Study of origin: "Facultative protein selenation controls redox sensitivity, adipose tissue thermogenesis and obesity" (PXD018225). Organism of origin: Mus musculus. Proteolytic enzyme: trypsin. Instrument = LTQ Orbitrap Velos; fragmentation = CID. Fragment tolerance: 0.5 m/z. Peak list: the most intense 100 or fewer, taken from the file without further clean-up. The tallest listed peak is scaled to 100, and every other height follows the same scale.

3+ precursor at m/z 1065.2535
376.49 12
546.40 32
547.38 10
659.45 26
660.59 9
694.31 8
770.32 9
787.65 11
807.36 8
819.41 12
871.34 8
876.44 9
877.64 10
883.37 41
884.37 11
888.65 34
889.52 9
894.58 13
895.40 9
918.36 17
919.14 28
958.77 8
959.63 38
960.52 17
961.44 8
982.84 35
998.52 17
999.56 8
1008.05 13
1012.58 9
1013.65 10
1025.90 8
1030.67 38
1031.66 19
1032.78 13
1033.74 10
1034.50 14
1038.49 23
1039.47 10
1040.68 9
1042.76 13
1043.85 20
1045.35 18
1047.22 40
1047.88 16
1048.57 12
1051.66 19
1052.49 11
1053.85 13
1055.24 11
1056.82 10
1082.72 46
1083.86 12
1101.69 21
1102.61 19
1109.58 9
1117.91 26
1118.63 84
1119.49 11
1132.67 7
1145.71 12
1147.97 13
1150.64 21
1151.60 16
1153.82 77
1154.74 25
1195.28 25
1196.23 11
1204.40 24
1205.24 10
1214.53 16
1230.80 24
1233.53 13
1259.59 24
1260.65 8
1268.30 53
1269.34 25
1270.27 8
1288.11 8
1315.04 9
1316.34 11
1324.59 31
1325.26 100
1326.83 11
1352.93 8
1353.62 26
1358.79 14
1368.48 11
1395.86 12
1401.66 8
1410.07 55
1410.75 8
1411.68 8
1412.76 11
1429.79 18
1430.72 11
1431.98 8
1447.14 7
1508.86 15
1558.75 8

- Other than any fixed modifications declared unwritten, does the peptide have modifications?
  Yes: a TMT 6/10/11-plex tag on the N-terminus and a TMT 6/10/11-plex tag on K26.

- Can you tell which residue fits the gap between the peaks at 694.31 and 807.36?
  A residue mass of 113.08, that of leucine or isoleucine (L/I), matches the observed gap of 113.05.

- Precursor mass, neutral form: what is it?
  With 1.00728 as the proton mass, (m/z − 1.00728) × 3 = 3192.739 Da.

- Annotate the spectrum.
  y3 = 546.40, y3 M+1 = 547.38, y4 = 659.45, y4 M+1 = 660.59, b5 = 694.31, y5 = 787.65, b6 = 807.36, b13++ = 819.41, b14++ = 883.37, y6 = 888.65, y6 M+1 = 889.52, b7 = 894.58, b7 M+1 = 895.40, y7 = 959.63, y7 M+1 = 960.52, b16++ = 982.84, y8-NH3 = 1013.65, y8 = 1030.67, y8 M+1 = 1031.66, b17++ = 1047.22, b18++ = 1082.72, y9 = 1101.69, y19++ = 1150.64, b20++ = 1153.82, b21-H2O++ = 1195.28, b21++ = 1204.40, y10 = 1230.80, b22++ = 1268.30, b23++ = 1324.59, y11 = 1358.79, b25++ = 1410.07, y12 = 1429.79, y12 M+1 = 1430.72, y25++ = 1447.14, b12 = 1508.86

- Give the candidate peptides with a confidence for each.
  [+229.1629]-AAGHQLSPELFQQQAQEAAATQLGLK[+229.1629] (99%)